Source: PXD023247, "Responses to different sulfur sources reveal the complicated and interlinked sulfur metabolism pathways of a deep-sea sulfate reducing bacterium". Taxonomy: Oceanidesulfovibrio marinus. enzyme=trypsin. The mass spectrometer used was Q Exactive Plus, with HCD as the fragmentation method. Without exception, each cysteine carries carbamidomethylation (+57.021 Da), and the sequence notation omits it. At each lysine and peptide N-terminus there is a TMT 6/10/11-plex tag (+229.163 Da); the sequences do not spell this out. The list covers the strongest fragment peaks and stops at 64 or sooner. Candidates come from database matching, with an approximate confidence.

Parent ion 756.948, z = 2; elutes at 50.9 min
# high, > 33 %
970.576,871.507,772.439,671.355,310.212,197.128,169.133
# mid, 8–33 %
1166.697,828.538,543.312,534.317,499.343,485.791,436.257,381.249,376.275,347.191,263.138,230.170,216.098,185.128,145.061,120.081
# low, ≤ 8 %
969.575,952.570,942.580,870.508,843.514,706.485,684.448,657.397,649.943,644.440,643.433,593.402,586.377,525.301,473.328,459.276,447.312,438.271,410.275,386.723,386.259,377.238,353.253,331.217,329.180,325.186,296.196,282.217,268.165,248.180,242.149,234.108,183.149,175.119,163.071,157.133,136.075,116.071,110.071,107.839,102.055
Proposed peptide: GVLSGEVVPVIAGS (confident)
Modifications: only the fixed ones | Formula: C65[13C]4H118N15[15N]O21 | Calculated mass: 1511.8762 Da | Cleavages seen: 9 of 13 | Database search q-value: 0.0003 | Source protein: Elongation factor G (fusA, A0A6P1ZPD8) | Organism: Oceanidesulfovibrio marinus | Termini: one end was not made by the enzyme | Residues whose order the peaks leave open: G1-V2, G5-E6, P9-V10, G13-S14
What each peak is: [(102.06, "imm. E"), (145.06, "y2-H2O"), (163.07, "y2"), (216.10, "y3-H2O"), (230.17, "cleaved tag"), (234.11, "y3"), (242.15, "int. IAG"), (296.20, "int. VVP"), (310.21, "int. PVI"), (329.18, "y4-H2O"), (347.19, "y4"), (381.25, "int. PVIA"), (386.26, "b2"), (438.27, "int. PVIAG"), (499.34, "b3"), (525.30, "y6-H2O"), (543.31, "y6"), (586.38, "b4"), (772.44, "b6"), (843.51, "a7"), (871.51, "b7"), (942.58, "a8"), (952.57, "b8-H2O"), (970.58, "b8"), (1166.70, "b10")]